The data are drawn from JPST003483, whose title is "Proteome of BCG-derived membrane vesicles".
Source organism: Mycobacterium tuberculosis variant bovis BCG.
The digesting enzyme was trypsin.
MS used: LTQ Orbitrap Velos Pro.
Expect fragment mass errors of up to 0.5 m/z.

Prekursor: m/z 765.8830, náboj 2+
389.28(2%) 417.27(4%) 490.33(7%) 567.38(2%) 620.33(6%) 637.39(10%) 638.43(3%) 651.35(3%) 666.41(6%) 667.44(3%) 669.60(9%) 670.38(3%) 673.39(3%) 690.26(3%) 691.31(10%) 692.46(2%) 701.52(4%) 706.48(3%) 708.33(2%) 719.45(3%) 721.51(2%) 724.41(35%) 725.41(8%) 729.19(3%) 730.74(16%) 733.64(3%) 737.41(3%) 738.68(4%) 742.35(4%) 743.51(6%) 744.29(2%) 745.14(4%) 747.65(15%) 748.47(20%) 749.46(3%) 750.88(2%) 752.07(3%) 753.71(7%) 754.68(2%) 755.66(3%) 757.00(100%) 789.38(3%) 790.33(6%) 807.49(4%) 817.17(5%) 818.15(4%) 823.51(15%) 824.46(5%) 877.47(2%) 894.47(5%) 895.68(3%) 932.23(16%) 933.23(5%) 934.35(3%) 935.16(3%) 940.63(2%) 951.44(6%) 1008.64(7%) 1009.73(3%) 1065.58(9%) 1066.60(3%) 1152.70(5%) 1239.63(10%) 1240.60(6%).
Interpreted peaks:
y3: 389.28
y4: 490.33
y5: 637.39
y5 M+1: 638.43
b8-H2O: 690.26
b8-NH3: 691.31
b8-NH3 M+1: 692.46
y6-H2O: 706.48
b8: 708.33
y6: 724.41
y6 M+1: 725.41
p-H2O 2+: 757.00
b9-H2O: 789.38
b9-NH3: 790.33
b9: 807.49
y7: 823.51
y7 M+1: 824.46
y10: 1008.64
y10 M+1: 1009.73
y11: 1065.58
y11 M+1: 1066.60
y12: 1152.70
y13: 1239.63
y13 M+1: 1240.60
ID: QYSSGGGAVSFTTLR
Assignment confidence: high
Runners-up: none found
Mods: none
Monoisotopic mass: 1529.7474 Da
Bond coverage: 9 of 14
Source protein: Uncharacterized protein Rv1836c (Rv1836c, P9WLQ9)
Neutral mass: 1529.751 Da
Order not shown by the fragments: Q1-Y2, G6-A8, T13-R15